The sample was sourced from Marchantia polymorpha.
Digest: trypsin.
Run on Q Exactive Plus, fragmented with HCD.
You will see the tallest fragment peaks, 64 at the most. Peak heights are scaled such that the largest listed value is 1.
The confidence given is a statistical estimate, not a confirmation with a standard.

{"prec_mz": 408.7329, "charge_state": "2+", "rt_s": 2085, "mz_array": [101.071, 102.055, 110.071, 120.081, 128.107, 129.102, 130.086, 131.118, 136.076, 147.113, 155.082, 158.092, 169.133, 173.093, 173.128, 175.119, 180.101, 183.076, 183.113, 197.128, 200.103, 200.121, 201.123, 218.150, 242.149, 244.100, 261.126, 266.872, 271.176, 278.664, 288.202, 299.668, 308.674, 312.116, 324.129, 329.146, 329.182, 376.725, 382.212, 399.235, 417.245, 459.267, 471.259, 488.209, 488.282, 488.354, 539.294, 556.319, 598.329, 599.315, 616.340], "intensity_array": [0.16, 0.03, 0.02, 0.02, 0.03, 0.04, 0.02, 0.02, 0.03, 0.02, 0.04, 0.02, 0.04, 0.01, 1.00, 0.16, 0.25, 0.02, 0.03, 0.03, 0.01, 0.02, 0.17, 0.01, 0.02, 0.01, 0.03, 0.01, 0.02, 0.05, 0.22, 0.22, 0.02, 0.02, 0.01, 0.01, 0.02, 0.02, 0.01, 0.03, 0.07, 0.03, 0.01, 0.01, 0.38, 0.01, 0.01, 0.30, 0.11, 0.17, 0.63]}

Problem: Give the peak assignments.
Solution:
imm Q	101.07
imm E	102.06
y1-NH3	158.09
a2	173.13
y1	175.12
b2-H2O	183.11
internal QA	200.10
b2	201.12
internal LQ	242.15
y2-NH3	271.18
y2	288.20
y5-H2O^2	299.67
y5^2	308.67
internal QAE	329.15
b3	329.18
b4-H2O	382.21
y3-H2O	399.24
y3	417.25
y4-NH3	471.26
y4	488.28
y5-H2O	598.33
y5-NH3	599.32
y5	616.34

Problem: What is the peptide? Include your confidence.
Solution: {"SLQAELR": 0.99}

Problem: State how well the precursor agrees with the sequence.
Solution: The calculated m/z comes out at 408.7323, for an error of +1.4 ppm.

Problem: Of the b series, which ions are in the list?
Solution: b2 and b3.

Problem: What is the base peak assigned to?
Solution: The peak at m/z 173.128 is the ion a2, which here means the first 2 residues (SL), charge 1+, minus CO.

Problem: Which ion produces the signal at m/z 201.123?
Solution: The peak at m/z 201.123 is b2: the first 2 residues (SL), charge 1+.